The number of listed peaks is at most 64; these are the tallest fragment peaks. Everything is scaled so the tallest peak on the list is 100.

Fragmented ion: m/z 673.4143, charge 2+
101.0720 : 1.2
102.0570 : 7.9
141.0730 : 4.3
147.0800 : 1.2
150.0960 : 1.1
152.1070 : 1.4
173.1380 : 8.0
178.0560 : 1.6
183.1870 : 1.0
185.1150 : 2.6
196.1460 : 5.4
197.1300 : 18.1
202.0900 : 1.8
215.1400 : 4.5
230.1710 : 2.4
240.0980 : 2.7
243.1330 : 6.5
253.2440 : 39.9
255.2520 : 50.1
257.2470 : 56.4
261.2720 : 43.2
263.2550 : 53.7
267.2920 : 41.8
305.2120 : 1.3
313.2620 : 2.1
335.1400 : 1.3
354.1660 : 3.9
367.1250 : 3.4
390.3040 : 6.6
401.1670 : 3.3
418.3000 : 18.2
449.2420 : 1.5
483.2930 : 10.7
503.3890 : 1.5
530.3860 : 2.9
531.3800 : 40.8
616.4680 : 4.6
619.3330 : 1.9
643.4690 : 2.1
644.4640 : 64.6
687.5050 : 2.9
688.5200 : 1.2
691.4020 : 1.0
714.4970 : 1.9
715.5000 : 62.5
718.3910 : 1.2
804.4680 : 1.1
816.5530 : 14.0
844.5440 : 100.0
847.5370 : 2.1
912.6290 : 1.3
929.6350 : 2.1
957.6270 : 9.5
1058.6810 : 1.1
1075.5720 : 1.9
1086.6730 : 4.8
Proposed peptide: [+304.2071]-ILLAELEQL (secure, 99%)
Modifications: a TMTpro tag on the N-terminus | Formula: C56[13C]7H109N11[15N]2O18 | Precursor error: -3.6 ppm | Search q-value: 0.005 | Source protein: Vimentin (VIM, P48670) | Species: Cricetulus griseus | Neutral mass: 1344.814 Da | Specificity: one end was not made by the enzyme | Order not fixed by the main ion series: Q8-L9
Fragment ions:
101.0720 : 1.2 imm Q
102.0570 : 7.9 n/a
141.0730 : 4.3 n/a
147.0800 : 1.2 n/a
150.0960 : 1.1 n/a
152.1070 : 1.4 n/a
173.1380 : 8.0 n/a
178.0560 : 1.6 n/a
183.1870 : 1.0 n/a
185.1150 : 2.6 n/a
196.1460 : 5.4 n/a
197.1300 : 18.1 n/a
202.0900 : 1.8 n/a
215.1400 : 4.5 n/a
230.1710 : 2.4 n/a
240.0980 : 2.7 n/a
243.1330 : 6.5 y2-NH3
253.2440 : 39.9 n/a
255.2520 : 50.1 n/a
257.2470 : 56.4 n/a
261.2720 : 43.2 n/a
263.2550 : 53.7 n/a
267.2920 : 41.8 n/a
305.2120 : 1.3 intact tag
313.2620 : 2.1 n/a
335.1400 : 1.3 n/a
354.1660 : 3.9 n/a
367.1250 : 3.4 n/a
390.3040 : 6.6 a1
401.1670 : 3.3 n/a
418.3000 : 18.2 b1
449.2420 : 1.5 n/a
483.2930 : 10.7 n/a
503.3890 : 1.5 a2
530.3860 : 2.9 n/a
531.3800 : 40.8 b2
616.4680 : 4.6 a3
619.3330 : 1.9 n/a
643.4690 : 2.1 n/a
644.4640 : 64.6 b3
687.5050 : 2.9 a4
688.5200 : 1.2 n/a
691.4020 : 1.0 n/a
714.4970 : 1.9 n/a
715.5000 : 62.5 b4
718.3910 : 1.2 n/a
804.4680 : 1.1 n/a
816.5530 : 14.0 a5
844.5440 : 100.0 b5
847.5370 : 2.1 n/a
912.6290 : 1.3 n/a
929.6350 : 2.1 a6
957.6270 : 9.5 b6
1058.6810 : 1.1 a7
1075.5720 : 1.9 n/a
1086.6730 : 4.8 b7

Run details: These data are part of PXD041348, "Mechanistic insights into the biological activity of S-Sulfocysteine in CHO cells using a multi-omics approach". The biological source of the sample is Cricetulus griseus. The protease used was trypsin. MS instrument: timsTOF Pro.